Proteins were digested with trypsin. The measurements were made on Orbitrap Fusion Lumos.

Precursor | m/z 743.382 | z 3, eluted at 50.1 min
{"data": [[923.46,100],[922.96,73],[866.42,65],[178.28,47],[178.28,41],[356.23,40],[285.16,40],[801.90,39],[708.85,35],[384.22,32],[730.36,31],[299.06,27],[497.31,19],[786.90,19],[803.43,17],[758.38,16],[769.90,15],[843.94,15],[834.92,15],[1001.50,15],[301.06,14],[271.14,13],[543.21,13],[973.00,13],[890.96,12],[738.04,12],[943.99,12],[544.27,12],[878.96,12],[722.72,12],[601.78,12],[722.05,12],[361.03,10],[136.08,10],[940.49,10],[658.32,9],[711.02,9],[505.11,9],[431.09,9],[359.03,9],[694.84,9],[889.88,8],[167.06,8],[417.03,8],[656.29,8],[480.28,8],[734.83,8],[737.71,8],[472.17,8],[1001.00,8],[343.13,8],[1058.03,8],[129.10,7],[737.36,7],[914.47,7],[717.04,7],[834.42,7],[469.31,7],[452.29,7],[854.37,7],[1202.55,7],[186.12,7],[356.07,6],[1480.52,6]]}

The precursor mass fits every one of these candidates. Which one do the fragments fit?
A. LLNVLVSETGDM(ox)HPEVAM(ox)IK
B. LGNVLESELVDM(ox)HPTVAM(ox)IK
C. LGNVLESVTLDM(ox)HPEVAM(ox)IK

C.

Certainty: 99%
Fragment matches: y8-NH3 923.46, y16++ 922.96, y15++ 866.42, a4 356.23, b3 285.16, y14++ 801.90, y12++ 708.85, b4 384.22, b5 497.31, y7 803.43, y13++ 758.38, y14-CH4SO++ 769.90, GNV internal 271.14, y16-CH4SO++ 890.96, precursor-NH3+++ isotope 738.04, y9++ 544.27, y10++ 601.78, precursor-CH4SO+++ 722.05, y8 940.49, y11++ 658.32, b5-NH3 480.28, precursor-NH3+++ 737.71, y19++ 1058.03, y1-H2O 129.10, y15-CH4SO++ 834.42, a5 469.31, y10 1202.55